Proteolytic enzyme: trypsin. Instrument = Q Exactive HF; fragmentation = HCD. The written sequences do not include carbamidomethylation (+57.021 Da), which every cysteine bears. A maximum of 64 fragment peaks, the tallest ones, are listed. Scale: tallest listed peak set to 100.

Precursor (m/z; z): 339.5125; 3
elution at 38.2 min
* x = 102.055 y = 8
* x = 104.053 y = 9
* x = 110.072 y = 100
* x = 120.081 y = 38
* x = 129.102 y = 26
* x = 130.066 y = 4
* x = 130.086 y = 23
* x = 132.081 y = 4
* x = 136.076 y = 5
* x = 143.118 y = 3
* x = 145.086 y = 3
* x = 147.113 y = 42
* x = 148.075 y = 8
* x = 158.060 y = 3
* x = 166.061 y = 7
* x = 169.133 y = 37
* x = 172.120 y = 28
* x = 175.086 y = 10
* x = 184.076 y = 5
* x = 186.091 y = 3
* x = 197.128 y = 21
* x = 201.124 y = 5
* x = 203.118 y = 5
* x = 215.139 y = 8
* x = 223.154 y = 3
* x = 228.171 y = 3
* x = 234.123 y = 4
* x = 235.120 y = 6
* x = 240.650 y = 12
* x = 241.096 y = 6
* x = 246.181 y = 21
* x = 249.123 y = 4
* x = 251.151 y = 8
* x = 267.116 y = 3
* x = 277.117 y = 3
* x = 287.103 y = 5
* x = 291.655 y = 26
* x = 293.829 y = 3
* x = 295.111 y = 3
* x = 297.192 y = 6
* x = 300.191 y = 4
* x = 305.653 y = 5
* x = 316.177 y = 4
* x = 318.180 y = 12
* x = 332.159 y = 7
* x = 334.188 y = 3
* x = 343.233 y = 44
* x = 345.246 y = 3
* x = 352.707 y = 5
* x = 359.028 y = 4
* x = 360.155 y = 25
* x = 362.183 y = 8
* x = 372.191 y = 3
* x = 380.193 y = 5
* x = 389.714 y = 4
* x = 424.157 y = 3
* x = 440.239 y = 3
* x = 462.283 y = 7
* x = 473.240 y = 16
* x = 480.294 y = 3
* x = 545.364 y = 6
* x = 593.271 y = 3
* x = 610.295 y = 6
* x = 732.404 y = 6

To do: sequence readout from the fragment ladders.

The precursor is at m/z 339.5125, its charge is 3+, and its neutral mass is 1015.516 Da.

Series: y; read from: C-terminus; start: water plus a proton (19.018):
y1 147.113: +128.095 = K
y2 246.181: +99.068 = V
y3 343.233: +97.052 = P
y4 480.294: +137.061 = H
MH+ minus the last y ion: 536.23 = a gap (residues unknown)

b ladder (N-terminus first), start = proton (1.007):
b2 295.111: +294.104 = perhaps F + M(+15.99), or M + Y (order unknown)
b3 424.157: +129.046 = E

Joining the ladders at b 424.157 and y 480.294: 113.08 = L/I

Together the steps give <294.104>ELHPVK, with each open stretch written as its mass. L stands for leucine or isoleucine, which have the same mass.

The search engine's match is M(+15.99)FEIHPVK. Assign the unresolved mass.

M(+15.99)F accounts for the 294.104 gap (calc. 294.104).
Its calculated mass is 1015.516 Da, and the precursor gives 1015.516.

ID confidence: secure
What each peak is: y1+ 147.113 | y2+ 246.181 | y3+ 343.233 | y3++ 172.120 | y4+ 480.294 | y4++ 240.650 | y5++ 297.192 | b2+ 295.111 | b3+ 424.157 | y1-H2O+ 129.102 | y1-NH3+ 130.086 | y2-H2O+ 228.171 | y4-H2O+ 462.283 | y6-H2O++ 352.707 | b3-CH4SO+ 360.155 | b4-CH4SO+ 473.240 | b5-CH4SO+ 610.295 | a2+ 267.116 | precursor-CH4SO+++ 318.180 | internal PV-CO 169.133 | internal PV 197.128 | internal IH-CO 223.154 | internal HP 235.120 | internal FE-CO 249.123 | internal IH 251.151 | internal FE 277.117 | internal HPV 334.188 | internal EIH-H2O 362.183 | internal EIH 380.193 | imm E 102.055 | imm M 104.053 | imm H 110.072 | imm F 120.081